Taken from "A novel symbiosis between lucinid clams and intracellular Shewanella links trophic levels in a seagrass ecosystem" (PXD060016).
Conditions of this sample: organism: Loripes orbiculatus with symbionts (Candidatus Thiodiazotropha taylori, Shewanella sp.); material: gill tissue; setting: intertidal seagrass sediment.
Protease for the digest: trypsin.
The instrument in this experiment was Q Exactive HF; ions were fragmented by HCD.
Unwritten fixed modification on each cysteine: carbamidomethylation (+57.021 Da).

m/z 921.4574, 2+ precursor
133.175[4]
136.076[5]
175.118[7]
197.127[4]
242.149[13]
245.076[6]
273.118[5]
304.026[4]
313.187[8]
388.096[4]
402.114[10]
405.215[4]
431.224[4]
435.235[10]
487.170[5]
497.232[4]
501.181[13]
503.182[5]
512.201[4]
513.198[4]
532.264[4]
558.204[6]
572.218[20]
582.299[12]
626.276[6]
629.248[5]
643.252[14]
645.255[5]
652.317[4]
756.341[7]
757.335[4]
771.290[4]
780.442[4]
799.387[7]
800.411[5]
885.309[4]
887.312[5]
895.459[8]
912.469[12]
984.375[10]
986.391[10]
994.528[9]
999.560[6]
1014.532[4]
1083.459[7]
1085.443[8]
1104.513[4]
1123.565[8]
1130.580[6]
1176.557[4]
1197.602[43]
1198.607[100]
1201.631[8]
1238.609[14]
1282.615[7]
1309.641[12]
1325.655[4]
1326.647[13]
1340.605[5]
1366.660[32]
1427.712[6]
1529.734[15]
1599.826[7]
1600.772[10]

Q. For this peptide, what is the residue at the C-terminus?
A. The residue is arginine (R).

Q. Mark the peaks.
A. 175.12 is y1 +R | 435.24 is y3 +PY | 582.30 is y4 +F | 780.44 is y6 +VV | 895.46 is y7 +D | 994.53 is y8 +V | 1123.57 is y9 +E | 1238.61 is y10 +D | 1309.64 is y11 +A | 1366.66 is y12 +G | 1529.73 is y13 +Y | 1600.77 is y14 +A | 242.15 is b3 +AAV | 313.19 is b4 +A | 912.47 is prec-H2O^2 | 405.22 is int(AVAY) | 136.08 is Imm-Y

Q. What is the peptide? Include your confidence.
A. {"AAVAYGADEVDVVFPYR": "very high, 99%"}

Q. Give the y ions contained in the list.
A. y1, y3, y4, y6, y7, y8, y9, y10, y11, y12, y13 and y14.

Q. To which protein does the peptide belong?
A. Deoxyribose-phosphate aldolase (deoC, A0A2T3GZK0, Shewanella algae), residues 92 to 108 (other genes whose proteins hold it: 1).

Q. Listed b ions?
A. b3 and b4.